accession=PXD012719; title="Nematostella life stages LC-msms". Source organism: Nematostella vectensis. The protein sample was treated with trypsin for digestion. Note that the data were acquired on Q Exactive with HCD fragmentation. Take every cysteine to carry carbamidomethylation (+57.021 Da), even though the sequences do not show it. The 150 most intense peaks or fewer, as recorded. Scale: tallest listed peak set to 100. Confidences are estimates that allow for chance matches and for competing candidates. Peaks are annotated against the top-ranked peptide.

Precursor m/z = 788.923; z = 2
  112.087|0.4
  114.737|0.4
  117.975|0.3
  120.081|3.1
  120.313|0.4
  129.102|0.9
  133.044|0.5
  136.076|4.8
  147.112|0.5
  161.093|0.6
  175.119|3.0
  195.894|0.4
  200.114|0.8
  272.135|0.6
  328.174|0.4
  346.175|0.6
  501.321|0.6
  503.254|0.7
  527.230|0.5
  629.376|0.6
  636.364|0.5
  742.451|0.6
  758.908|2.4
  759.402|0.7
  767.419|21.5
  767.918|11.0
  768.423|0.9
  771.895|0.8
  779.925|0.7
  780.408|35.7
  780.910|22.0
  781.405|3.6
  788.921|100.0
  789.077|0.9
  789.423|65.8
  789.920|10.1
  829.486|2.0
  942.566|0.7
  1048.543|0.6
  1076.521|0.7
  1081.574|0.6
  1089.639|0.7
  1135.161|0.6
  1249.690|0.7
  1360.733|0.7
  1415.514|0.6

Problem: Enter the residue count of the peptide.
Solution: The peptide has 13 residues.

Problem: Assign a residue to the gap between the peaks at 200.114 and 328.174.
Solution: The gap comes to 128.060. The residue that fits is glutamine (Q), residue mass 128.059.

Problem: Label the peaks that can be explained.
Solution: 175.12: y1 +R | 501.32: y4 +LVN | 629.38: y6 +GA | 742.45: y7 +L | 829.49: y8 +S | 942.57: y9 +L | 1089.64: y10 +F | 1249.69: y11 +C | 200.11: b1 +(+43.01)-R | 328.17: b2 +Q | 503.25: b8^2 | 1076.52: b9 +A | 272.14: y2-NH3 | 779.93: precursor-H2O^2 | 780.41: precursor-NH3^2 | 788.92: precursor^2 | 112.09: R-NH3 immonium | 120.08: F immonium | 133.04: C(cam) immonium | 780.91: precursor-NH3^2 13C | 781.41: precursor-NH3^2 13C2 | 789.42: precursor^2 13C | 789.92: precursor^2 13C2

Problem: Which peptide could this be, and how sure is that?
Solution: (+43.01)-RQCFLSLGALVNR
Assignment confidence: 0.90

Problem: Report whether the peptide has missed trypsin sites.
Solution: 1 altogether: after R1.

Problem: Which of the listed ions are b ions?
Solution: b1, b2, b8 and b9.